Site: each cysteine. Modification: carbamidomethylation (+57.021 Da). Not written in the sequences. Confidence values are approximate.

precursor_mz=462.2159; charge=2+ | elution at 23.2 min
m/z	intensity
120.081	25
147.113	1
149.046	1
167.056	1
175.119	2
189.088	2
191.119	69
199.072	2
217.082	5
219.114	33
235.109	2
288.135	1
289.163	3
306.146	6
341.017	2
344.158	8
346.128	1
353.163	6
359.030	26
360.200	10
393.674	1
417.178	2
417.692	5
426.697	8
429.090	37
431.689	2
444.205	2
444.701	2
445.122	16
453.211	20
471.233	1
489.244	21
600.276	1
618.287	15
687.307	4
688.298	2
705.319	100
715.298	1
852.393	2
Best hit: AFSEEANR (99%)
Modifications: none; Formula: C38H58N12O15; Calculated mass: 922.4145 Da; Precursor mass error: +3.0 ppm; Share of listed intensity explained: 79%; Source protein: Lysyl oxidase homolog 3 (LOXL3, P58215); Position in protein: 732-739; Species: Homo sapiens; Neutral mass: 922.417 Da; Residues the ladder does not order: none
Annotation: 175.119 -> y1 | 289.163 -> y2 | 360.200 -> y3 | 489.244 -> y4 | 618.287 -> y5 | 705.319 -> y6 | 353.163 -> y6^2 | 852.393 -> y7 | 426.697 -> y7^2 | 219.114 -> b2 | 306.146 -> b3 | 471.233 -> y4-18 | 600.276 -> y5-18 | 687.307 -> y6-18 | 688.298 -> y6-17 | 344.158 -> y6-18^2 | 417.692 -> y7-18^2 | 288.135 -> b3-18 | 417.178 -> b4-18 | 191.119 -> a2 | 453.211 -> precursor-18^2 | 189.088 -> int(SE-28) | 199.072 -> int(SE-18) | 217.082 -> int(SE) | 235.109 -> int(FS) | 346.128 -> int(SEE) | 120.081 -> imm. F

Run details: The sample material stems from Homo sapiens. Fragmented by HCD.